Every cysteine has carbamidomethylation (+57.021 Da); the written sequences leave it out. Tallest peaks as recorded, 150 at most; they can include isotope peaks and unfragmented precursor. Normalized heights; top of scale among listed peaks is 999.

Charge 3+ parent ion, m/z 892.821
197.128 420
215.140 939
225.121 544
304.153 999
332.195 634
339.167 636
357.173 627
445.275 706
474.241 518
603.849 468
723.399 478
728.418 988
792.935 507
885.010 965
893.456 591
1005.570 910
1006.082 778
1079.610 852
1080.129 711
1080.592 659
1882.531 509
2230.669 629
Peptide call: ELNYFAK[Acetyl]ALESPERPFLAILGGAK
Confidence: probable, 90%
Other contenders: none in contention
PTMs: acetylation on K7; Elemental formula: C125H194N30O35; Calculated monoisotopic mass: 2675.4323 Da; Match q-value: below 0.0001; Source protein: Phosphoglycerate kinase 1 (PGK1, P00558); Residues: 193-216
Labelled peaks: a2+ = 215.140, b2-H2O+ = 225.121, y4+ = 332.195, b3-H2O+ = 339.167, b3+ = 357.173, y5+ = 445.275, y14++ = 728.418, y15++ = 792.935, y17++ = 885.010, y19++ = 1005.570

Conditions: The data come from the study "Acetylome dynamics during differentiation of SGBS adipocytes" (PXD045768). Organism(s): Homo sapiens. Sample conditions: strain: SGBS; material: differentiating adipocytes (cells); treatment: adipogenic differentiation; extract: acetyl-lysine immunoaffinity enriched peptides. Enzyme: trypsin. Instrument of acquisition: Q Exactive HF.